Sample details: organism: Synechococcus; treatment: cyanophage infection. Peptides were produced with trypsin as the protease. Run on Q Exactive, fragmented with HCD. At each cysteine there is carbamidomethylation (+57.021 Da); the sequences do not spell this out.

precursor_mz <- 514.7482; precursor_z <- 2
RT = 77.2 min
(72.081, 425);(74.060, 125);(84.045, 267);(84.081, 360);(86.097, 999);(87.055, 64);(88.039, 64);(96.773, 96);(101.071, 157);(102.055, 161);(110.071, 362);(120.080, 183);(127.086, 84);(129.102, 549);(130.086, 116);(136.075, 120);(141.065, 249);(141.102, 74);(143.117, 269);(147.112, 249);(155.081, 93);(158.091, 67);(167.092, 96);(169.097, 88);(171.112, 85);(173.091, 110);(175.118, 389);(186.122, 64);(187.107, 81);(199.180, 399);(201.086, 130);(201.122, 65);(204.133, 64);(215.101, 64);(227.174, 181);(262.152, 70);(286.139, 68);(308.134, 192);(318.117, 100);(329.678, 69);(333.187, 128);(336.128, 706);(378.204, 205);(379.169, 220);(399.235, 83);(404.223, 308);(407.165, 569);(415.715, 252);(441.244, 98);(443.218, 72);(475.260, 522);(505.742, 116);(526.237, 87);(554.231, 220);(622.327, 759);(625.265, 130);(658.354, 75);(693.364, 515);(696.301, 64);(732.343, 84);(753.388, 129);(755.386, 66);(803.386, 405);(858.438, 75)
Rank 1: [Gln->pyro-Glu]-QSHAFAAASR
Conf.: very high, 99%
Modified residues: cyclisation to pyroglutamate on the N-terminus | Chemical formula: C44H65N15O14 | Monoisotopic mass: 1027.4835 Da | Error: -1.6 ppm | Cleavages seen: 8 of 9 | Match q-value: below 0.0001 | Order not shown by the fragments: Q1-S2
Peak annotations:
y1: 175.118
y2: 262.152
y3: 333.187
y4: 404.223
y5: 475.260
y6: 622.327
y7: 693.364
y8(2+): 415.715
b3: 336.128
b4: 407.165
b5: 554.231
b6: 625.265
b7: 696.301
y1-NH3: 158.091
b3-H2O: 318.117
a1: 84.045
a3: 308.134
a4: 379.169
a5: 526.237
precursor-H2O(2+): 505.742
imm Q: 101.071
imm H: 110.071
imm F: 120.080